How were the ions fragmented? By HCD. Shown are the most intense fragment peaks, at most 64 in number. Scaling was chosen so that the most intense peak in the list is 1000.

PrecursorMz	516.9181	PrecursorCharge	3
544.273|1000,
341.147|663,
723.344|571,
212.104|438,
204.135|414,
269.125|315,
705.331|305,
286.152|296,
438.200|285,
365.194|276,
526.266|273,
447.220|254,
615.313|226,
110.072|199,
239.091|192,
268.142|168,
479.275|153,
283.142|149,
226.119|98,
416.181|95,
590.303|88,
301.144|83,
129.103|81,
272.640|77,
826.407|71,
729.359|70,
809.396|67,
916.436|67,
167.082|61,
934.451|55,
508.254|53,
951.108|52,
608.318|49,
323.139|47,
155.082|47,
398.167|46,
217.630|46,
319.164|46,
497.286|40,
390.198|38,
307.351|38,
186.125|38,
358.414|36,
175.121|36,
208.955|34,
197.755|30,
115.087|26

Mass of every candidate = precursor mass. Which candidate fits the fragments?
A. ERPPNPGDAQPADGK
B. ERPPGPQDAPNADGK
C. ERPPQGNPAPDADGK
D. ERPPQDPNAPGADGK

The answer is ERPPQDPNAPGADGK, option D. The counts of b and y ions that match are 6 for A, 4 for B, 5 for C and 13 for D.

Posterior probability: 0.99
Ion assignments: {"y1-H2O": 129.103, "internal PG": 155.082, "y2-H2O": 186.125, "y2": 204.135, "internal PN": 212.104, "internal PQ": 226.119, "b2-H2O": 268.142, "b2-NH3": 269.125, "y6^2+": 272.640, "internal PNA": 283.142, "b2": 286.152, "y3": 319.164, "internal PQD": 341.147, "b3-H2O": 365.194, "y4": 390.198, "internal DPNA": 398.167, "internal PPQD": 438.200, "y5": 447.220, "internal RPPQ": 479.275, "internal PNAPGA": 508.254, "y6-H2O": 526.266, "y6": 544.273, "b5-H2O": 590.303, "b5": 608.318, "y7": 615.313, "b6-H2O": 705.331, "b6": 723.344, "y8": 729.359, "y9": 826.407, "b8-H2O": 916.436, "b8": 934.451}